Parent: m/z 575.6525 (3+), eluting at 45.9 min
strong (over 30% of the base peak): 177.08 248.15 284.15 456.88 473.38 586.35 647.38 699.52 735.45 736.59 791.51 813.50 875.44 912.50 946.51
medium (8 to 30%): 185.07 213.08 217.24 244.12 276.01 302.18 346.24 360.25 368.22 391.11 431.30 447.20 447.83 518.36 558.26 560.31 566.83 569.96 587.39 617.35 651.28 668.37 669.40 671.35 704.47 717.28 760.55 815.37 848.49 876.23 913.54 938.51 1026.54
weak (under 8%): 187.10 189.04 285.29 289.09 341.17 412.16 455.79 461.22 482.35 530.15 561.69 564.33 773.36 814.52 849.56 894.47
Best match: RSTGALLNPFSVHTPK 99%
Modifications: none | Precursor error: -0.7 ppm | Intensity explained: 31% | Cleavages seen: 7 of 15 | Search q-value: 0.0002 | Protein: DNA polymerase alpha catalytic subunit (Pola1, P33609) | Residues: 191-206 | Taxon: Mus musculus
Fragment ions:
- b2 or y2, 244.12
- b9(2+), 455.79
- y8(2+), 456.88
- b5, 473.38
- y4, 482.35
- precursor-H2O(3+), 569.96
- b6, 586.35
- b6 iso1, 587.39
- y6, 668.37
- y6 iso1, 669.40
- b7, 699.52
- b8, 813.50
- b8 iso1, 814.52
- y7, 815.37
- y8-H2O, 894.47
- y8, 912.50
- y8 iso1, 913.54
- y9, 1026.54

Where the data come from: The biological source of the sample is Mus musculus. Sample conditions: material: oncogene-expressing (E1A, HRas G12V) mouse embryonic fibroblasts; genotype: control shRNA (Renilla); medium: DMEM with 10% FBS. Digestion: trypsin. The measurements used Orbitrap Eclipse as the mass spectrometer and HCD for fragmentation. The fragment scans are low resolution (about ±0.5 m/z).